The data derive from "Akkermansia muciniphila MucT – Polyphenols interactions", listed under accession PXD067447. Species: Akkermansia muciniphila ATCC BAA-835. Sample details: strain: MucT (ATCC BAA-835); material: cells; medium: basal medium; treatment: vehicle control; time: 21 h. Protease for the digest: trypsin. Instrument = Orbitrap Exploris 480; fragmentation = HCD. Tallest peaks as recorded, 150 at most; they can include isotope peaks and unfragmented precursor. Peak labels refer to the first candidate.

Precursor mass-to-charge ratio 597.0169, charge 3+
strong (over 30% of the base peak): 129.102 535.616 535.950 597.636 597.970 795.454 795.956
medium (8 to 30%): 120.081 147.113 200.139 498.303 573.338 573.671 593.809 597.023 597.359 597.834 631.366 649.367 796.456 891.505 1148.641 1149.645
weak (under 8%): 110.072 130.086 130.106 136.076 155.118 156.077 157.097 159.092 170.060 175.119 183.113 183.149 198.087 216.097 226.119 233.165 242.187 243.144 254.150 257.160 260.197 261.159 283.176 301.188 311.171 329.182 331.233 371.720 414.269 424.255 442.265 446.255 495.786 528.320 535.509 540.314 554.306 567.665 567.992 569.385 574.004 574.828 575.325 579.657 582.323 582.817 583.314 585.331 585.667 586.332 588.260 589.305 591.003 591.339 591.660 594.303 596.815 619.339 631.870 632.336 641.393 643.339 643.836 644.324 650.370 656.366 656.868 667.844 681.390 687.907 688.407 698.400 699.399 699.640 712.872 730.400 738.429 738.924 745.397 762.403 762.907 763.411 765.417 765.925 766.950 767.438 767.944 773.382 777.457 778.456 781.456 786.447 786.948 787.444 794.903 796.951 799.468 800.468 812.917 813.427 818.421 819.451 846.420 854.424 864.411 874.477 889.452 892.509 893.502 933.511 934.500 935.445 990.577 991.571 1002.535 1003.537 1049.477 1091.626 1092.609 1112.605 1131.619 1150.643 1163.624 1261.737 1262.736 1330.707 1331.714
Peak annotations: 147.113 y1, 260.197 y2, 331.233 y3, 649.367 y6, 777.457 y7, 891.505 y8, 446.255 y8++, 990.577 y9, 495.786 y9++, 1091.626 y10, 1148.641 y11, 574.828 y11++, 1261.737 y12, 631.366 y12++, 687.907 y13++, 738.429 y14++, 766.950 y15++, 795.454 y16++, 573.338 y17+++, 200.139 b2, 257.160 b3, 528.320 b6, 641.393 b7, 799.468 b9, 656.366 b14++, 765.417 b16++, 129.102 y1-H2O, 130.086 y1-NH3, 242.187 y2-H2O, 632.336 y6-NH3, 874.477 y8-NH3, 1131.619 y11-NH3, 786.447 y16-H2O++, 786.948 y16-NH3++, 183.113 b2-NH3, 120.081 b3-H2O++, 681.390 b8-NH3, 781.456 b9-H2O, 591.339 prec-NH3+++, 198.087 int GGT-H2O, 216.097 int GGT, 243.144 int KGG, 329.182 int GGTI, 130.106 y1-H2O 13C, 573.671 y17+++ 13C, 574.004 y17+++ 13C2, 575.325 y11++ 13C, 631.870 y12++ 13C, 650.370 y6 13C, 656.868 b14++ 13C, 688.407 y13++ 13C, 738.924 y14++ 13C, 765.925 b16++ 13C, 778.456 y7 13C, 787.444 y16-NH3++ 13C, 795.956 y16++ 13C, 796.456 y16++ 13C2, 796.951 y16++ 13C3, 800.468 b9 13C, 892.509 y8 13C, 1149.645 y11 13C, 1150.643 y11 13C2, 1262.736 y12 13C
Sequences that fit:
- AKGGTILGTVNKGNFAIK, probability 0.99
Modifications: none | Elemental formula: C80H137N23O23 | Bonds covered: 16 of 17 | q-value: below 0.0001 | Protein match: ATP-dependent 6-phosphofructokinase (pfkA, B2UL30) | Protein's organism: Akkermansia muciniphila | Precursor neutral mass: 1788.029 Da | Order not fixed by the main ion series: G13-N14